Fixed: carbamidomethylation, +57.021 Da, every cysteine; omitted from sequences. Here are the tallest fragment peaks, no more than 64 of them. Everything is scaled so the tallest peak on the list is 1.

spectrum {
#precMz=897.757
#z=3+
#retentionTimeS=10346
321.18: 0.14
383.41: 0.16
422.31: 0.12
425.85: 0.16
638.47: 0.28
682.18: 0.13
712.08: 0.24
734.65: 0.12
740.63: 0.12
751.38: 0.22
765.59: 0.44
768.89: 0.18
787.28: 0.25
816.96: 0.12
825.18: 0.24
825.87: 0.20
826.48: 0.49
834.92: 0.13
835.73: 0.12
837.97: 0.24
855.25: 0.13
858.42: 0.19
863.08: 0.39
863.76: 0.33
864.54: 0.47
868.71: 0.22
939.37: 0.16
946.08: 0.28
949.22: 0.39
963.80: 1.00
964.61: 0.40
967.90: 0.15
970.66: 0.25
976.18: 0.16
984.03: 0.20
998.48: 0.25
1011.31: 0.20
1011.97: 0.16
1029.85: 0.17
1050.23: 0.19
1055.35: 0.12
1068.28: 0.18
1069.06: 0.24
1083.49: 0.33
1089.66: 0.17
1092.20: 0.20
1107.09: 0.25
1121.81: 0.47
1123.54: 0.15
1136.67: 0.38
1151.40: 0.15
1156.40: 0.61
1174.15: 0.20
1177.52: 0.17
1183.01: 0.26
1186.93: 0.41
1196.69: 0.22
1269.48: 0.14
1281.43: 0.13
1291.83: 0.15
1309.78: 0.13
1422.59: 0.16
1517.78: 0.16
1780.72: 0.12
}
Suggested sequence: ESETFSDSSPIEIIDEFPTFVSSK
Match confidence: 0.90
Other possibilities: n/a
PTMs: none
Theoretical neutral mass: 2690.2487 Da
Protein's organism: Bos taurus
Observed mass: 2690.249 Da
Fragment matches: 321.18: y3; 383.41: y7 2+; 712.08: b13 2+; 765.59: y7; 816.96: b15-H2O 2+; 825.87: b15 2+; 963.80: b17 2+; 970.66: b9; 1123.54: y20 2+; 1136.67: b20 2+; 1156.40: y10; 1309.78: b12; 1422.59: b13; 1517.78: b14-H2O

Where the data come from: The sample was sourced from Bos taurus. Sample conditions: material: brain cortex; health: healthy; treatment: adult (7-12 years). Enzyme: trypsin. Which instrument and fragmentation? LTQ Orbitrap and CID. The fragment scans are low resolution (about ±0.5 m/z).